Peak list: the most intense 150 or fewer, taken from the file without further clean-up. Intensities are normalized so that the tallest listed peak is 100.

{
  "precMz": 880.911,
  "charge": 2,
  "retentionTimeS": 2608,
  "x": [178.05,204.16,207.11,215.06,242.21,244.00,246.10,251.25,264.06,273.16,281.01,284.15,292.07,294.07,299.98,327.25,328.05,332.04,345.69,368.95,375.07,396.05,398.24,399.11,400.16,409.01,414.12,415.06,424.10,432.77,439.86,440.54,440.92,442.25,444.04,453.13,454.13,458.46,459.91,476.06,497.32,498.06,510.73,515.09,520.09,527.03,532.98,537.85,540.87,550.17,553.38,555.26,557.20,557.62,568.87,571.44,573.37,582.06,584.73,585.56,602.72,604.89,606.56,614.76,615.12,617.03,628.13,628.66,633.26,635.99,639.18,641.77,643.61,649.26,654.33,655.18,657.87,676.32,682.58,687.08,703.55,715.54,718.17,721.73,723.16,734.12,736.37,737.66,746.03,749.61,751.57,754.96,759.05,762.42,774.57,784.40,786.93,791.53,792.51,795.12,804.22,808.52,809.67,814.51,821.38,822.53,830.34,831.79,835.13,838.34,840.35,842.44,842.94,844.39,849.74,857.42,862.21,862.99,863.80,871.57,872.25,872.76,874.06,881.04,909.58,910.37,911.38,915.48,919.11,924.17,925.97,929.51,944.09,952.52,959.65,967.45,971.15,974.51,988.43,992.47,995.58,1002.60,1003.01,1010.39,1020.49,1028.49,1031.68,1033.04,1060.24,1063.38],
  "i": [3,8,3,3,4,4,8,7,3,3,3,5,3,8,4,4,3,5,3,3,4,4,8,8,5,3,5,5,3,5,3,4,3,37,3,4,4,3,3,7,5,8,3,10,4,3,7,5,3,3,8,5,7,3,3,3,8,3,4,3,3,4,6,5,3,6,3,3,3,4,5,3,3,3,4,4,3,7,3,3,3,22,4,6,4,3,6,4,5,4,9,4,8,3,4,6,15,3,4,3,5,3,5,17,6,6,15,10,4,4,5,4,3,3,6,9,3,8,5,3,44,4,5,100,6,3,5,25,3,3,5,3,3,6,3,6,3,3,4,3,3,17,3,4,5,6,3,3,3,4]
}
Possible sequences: {"TSN[Deamidated]GDGPESTVSADPVVK": "fairly high, 95%"}
Intensity explained: 27%
Bonds covered: 11 of 17
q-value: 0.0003
Source protein: WASH complex subunit 4 (Washc4, Q3UMB9)
Position in protein: 1156-1173
Protein's organism: Mus musculus
Neutral mass: 1759.807 Da
Peak assignments: 246.10 y2 +VK | 442.25 y4 +PV | 557.20 y5 +D | 715.54 y7 +SA | 814.51 y8 +V | 915.48 y9 +T | 1002.60 y10 +S | 786.93 y16++ | 830.34 y17++ +S | 476.06 b5 | 532.98 b6 +G | 759.05 b8 +PE | 327.25 y3-H2O | 515.09 b6-H2O | 872.25 p-H2O++

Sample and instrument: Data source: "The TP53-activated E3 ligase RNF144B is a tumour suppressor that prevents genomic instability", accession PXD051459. The sample originates from Mus musculus. Experimental condition: material: oncogene-expressing (E1A, HRas G12V) mouse embryonic fibroblasts; genotype: control shRNA (Renilla); medium: DMEM with 10% FBS. The proteins had been digested by trypsin. Fragmentation was carried out by HCD, with Orbitrap Eclipse as the instrument. Low-resolution MS/MS; allow 0.5 m/z on fragment masses.